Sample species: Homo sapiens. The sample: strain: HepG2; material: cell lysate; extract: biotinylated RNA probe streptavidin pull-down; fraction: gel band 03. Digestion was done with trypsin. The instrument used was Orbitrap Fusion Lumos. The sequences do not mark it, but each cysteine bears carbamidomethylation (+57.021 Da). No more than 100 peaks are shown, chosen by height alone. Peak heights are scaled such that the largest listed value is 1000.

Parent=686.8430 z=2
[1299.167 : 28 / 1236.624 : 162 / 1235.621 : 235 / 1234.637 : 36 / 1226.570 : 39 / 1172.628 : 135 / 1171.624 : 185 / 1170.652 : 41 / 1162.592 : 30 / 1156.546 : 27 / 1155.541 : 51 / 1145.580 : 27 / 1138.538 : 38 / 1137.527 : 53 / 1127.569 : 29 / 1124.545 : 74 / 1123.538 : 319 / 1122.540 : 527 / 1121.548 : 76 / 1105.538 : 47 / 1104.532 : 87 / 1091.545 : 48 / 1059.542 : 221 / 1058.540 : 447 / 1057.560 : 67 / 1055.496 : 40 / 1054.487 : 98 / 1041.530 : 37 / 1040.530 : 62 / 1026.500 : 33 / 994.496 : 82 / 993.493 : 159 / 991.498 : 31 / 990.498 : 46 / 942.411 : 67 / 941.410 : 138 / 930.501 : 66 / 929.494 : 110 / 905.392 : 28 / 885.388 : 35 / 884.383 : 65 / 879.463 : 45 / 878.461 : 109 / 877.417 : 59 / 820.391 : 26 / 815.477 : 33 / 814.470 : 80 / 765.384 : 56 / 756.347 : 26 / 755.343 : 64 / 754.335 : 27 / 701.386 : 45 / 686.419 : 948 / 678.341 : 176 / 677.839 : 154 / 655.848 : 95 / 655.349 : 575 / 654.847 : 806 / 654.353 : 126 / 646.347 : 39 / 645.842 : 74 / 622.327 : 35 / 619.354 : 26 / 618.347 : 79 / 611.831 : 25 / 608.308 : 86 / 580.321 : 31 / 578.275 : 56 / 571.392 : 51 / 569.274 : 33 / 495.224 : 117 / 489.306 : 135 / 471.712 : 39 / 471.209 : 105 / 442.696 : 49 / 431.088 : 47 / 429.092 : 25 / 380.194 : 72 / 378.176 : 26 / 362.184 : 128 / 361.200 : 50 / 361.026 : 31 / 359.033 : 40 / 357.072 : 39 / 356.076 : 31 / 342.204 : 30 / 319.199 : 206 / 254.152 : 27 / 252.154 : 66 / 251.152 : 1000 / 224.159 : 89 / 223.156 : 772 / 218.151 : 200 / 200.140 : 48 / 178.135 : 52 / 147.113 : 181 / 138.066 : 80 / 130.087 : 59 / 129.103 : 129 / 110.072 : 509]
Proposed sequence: HLQ(deam)DLM(ox)EGLTAK (very strong)
Modifications: deamidation on Q3 and oxidation on M6
Error: +0.7 ppm
Share of listed intensity explained: 81%
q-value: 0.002
Species: Homo sapiens
Interpreted peaks:
- 110.072: immonium H
- 129.103: y1-18
- 130.087: y1-17
- 147.113: y1
- 200.140: y2-18
- 218.151: y2
- 223.156: a2
- 224.159: a2 13C
- 251.152: b2
- 252.154: b2 13C
- 319.199: y3
- 362.184: b3-18
- 378.176: b6^2
- 380.194: b3
- 442.696: b7^2
- 471.209: b8^2
- 471.712: b8^2 13C
- 489.306: y5
- 495.224: b4
- 569.274: b10-18^2
- 578.275: b10^2
- 608.308: b5
- 618.347: y6
- 619.354: y6 13C
- 654.847: parent-64^2
- 655.349: parent-64^2 13C
- 655.848: parent-64^2 13C2
- 677.839: parent-18^2
- 678.341: parent-18^2 13C
- 701.386: y7-64
- 755.343: b6
- 756.347: b6 13C
- 765.384: y7
- 814.470: y8-64
- 815.477: y8-64 13C
- 820.391: b7-64
- 878.461: y8
- 879.463: y8 13C
- 884.383: b7
- 885.388: b7 13C
- 929.494: y9-64
- 930.501: y9-64 13C
- 941.410: b8
- 942.411: b8 13C
- 990.498: b9-64
- 991.498: b9-64 13C
- 993.493: y9
- 994.496: y9 13C
- 1026.500: a9
- 1054.487: b9
- 1055.496: b9 13C
- 1058.540: y10-64
- 1059.542: y10-64 13C
- 1091.545: b10-64
- 1104.532: y10-18
- 1105.538: y10-18 13C
- 1122.540: y10
- 1123.538: y10 13C
- 1124.545: y10 13C2
- 1137.527: b10-18
- 1138.538: b10-18 13C
- 1155.541: b10
- 1156.546: b10 13C
- 1171.624: y11-64
- 1172.628: y11-64 13C
- 1226.570: b11
- 1235.621: y11
- 1236.624: y11 13C